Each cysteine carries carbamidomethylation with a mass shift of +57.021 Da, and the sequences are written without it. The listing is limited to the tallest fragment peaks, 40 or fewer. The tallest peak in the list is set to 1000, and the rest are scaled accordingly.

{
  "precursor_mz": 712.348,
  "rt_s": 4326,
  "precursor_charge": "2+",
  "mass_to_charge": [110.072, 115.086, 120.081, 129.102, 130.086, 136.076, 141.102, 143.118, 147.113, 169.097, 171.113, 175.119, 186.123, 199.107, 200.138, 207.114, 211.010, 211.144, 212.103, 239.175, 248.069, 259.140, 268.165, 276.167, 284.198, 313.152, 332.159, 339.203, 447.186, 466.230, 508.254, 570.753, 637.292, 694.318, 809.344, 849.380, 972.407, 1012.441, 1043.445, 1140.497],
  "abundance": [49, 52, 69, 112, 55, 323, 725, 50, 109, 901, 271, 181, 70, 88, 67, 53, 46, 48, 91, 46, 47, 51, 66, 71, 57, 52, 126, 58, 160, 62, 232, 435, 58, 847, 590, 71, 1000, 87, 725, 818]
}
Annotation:
mz,ion
175.119,y1 +R
276.167,y2 +T
508.254,y4 +TM
637.292,y5 +E
694.318,y6 +G
809.344,y7 +D
972.407,y8 +Y
1043.445,y9 +A
1140.497,y10 +P
570.753,y10++
171.113,b2 +LG
284.198,b3 +L
259.140,y2-NH3
143.118,a2
141.102,internal-PA-CO
169.097,internal-PA
211.144,internal-LP
268.165,internal-GLP
332.159,internal-PAY
339.203,internal-GLPA
447.186,internal-PAYD
136.076,immonium Y
Candidates, best first: {"LGLPAYDGETMTR": "99%"}
Modifications: none
Calculated mass: 1422.6813 Da
Intensity explained: 86%
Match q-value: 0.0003
Order not fixed by the main ion series: L1-G2, T10-M11

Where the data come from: Protease: trypsin. Data were collected on Q Exactive HF.